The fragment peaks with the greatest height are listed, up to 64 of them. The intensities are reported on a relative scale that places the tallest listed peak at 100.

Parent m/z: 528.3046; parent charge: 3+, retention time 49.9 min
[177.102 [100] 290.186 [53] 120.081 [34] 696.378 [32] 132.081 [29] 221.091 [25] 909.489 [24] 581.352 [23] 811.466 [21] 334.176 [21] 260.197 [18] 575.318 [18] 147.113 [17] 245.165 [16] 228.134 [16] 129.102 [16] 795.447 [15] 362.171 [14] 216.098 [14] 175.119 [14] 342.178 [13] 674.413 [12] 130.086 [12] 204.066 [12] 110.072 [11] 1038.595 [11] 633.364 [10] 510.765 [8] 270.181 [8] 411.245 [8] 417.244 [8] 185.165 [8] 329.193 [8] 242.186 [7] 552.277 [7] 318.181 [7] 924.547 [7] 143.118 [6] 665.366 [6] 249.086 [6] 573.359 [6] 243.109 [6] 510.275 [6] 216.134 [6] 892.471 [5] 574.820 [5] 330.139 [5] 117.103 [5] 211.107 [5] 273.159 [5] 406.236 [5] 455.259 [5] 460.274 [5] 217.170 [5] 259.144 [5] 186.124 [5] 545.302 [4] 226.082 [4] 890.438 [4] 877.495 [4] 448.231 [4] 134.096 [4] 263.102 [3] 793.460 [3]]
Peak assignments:
- 147.113: y1+ +K
- 260.197: y2+ +L
- 460.274: y4+ +AE
- 573.359: y5+ +L
- 674.413: y6+ +T
- 811.466: y7+ +H
- 406.236: y7++
- 924.547: y8+ +I
- 1038.595: y9+ +N
- 633.364: y11++ +VQ
- 318.181: b2+ +[Carbamidomethyl]-FL
- 417.244: b3+ +V
- 545.302: b4+ +Q
- 909.489: b7+ +NIH
- 129.102: y1-H2O+
- 130.086: y1-NH3+
- 242.186: y2-H2O+
- 329.193: y6-NH3++
- 793.460: y7-H2O+
- 574.820: y10-H2O++
- 575.318: y10-NH3++
- 892.471: b7-NH3+
- 177.102: a1+
- 290.186: a2+
- 228.134: int. VQ
- 243.109: int. QN
- 342.178: int. VQN
- 455.259: int. LVQN
- 110.072: immonium H
- 120.081: immonium F
Peptide call: [Carbamidomethyl]-FLVQNIHTLAELK [moderate]
Measured neutral mass: 1581.892 Da

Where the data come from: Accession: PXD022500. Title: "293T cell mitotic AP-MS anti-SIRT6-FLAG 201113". The sample analysed here came from Homo sapiens. Experimental condition: strain: HEK293T; material: cells; treatment: paclitaxel (mitotic arrest); time: mitosis; medium: DMEM with 10% fetal bovine serum; extract: anti-FLAG immunoprecipitation, in-gel digest. The enzyme used for digestion was trypsin. Instrument: Q Exactive HF (fragmentation by HCD).